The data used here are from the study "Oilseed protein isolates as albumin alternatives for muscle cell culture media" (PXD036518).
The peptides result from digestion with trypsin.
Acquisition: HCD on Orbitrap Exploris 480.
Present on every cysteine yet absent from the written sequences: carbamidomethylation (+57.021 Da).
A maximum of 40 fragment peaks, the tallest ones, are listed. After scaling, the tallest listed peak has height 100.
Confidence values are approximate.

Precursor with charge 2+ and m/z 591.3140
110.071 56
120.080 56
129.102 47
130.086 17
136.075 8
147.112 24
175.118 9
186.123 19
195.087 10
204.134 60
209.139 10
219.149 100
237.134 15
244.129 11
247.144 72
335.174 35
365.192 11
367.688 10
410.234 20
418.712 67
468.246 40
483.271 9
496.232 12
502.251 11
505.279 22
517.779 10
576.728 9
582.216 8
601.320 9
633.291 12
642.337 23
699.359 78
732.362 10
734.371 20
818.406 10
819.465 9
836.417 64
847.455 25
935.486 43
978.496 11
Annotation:
- 147.112: y1 +K
- 204.134: y2 +G
- 335.174: y3 +M
- 505.279: y5 +GL
- 642.337: y6 +H
- 699.359: y7 +G
- 836.417: y8 +H
- 418.712: y8++
- 935.486: y9 +V
- 468.246: y9++
- 517.779: y10++ +V
- 247.144: b2 +FV
- 483.271: b4 +VH
- 734.371: b7 +GHG
- 367.688: b7++
- 847.455: b8 +L
- 978.496: b9 +M
- 129.102: y1-H2O
- 130.086: y1-NH3
- 186.123: y2-H2O
- 219.149: a2
- 819.465: a8
- 195.087: int(HG)
- 209.139: int(VH-CO)
- 237.134: int(VH)
- 365.192: int(GHGL)
- 110.071: imm(H)
- 120.080: imm(F)
Rank 1: FVVHGHGLMGK - near certain, 99%
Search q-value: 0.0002
Neutral mass: 1180.613 Da
Peptide ends: one end was not made by the enzyme